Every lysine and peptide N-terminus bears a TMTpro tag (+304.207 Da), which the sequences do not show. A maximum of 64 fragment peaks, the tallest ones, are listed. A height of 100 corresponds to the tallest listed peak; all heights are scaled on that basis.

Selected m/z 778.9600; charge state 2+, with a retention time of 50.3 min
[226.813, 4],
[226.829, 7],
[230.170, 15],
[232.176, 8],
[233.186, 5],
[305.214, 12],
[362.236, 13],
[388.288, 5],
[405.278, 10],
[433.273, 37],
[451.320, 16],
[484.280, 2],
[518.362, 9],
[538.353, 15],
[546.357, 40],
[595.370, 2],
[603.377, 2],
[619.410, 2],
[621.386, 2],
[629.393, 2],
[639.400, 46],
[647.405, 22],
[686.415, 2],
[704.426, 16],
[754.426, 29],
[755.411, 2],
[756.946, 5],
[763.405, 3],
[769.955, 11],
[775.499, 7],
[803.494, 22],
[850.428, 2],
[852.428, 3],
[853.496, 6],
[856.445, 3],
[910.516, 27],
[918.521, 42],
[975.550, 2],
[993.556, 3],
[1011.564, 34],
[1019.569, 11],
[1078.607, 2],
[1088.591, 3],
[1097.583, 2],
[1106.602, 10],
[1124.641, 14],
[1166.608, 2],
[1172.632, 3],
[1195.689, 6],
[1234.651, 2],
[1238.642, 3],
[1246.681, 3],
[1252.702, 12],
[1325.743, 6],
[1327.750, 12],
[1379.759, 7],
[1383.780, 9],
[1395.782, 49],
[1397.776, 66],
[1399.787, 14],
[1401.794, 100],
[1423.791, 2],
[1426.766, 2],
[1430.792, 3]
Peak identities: y1 (451.320), y2 (538.353), y3 (639.400), y4 (754.426), y5 (853.496), y6 (910.516), y7 (1011.564), y8 (1124.641), y9 (1195.689), b1 (362.236), b2 (433.273), b3 (546.357), b4 (647.405), b5 (704.426), b6 (803.494), b7 (918.521), b8 (1019.569), b9 (1106.602), y3-H2O (621.386), y7-H2O (993.556), b4-H2O (629.393), b5-H2O (686.415), b9-H2O (1088.591), a2 (405.278), a3 (518.362), a4 (619.410), a6 (775.499), a9 (1078.607), precursor-H2O(2+) (769.955), tag ion (305.214)
Possible sequences:
- GAITGVDTSK, probability 99%
Mass error: -0.8 ppm
Intensity explained: 56%
Cleavages seen: 9 of 9
Precursor neutral mass: 1555.905 Da
Residues the ladder does not order: none

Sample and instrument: Protease for the digest: trypsin. MS used: Orbitrap Fusion Lumos.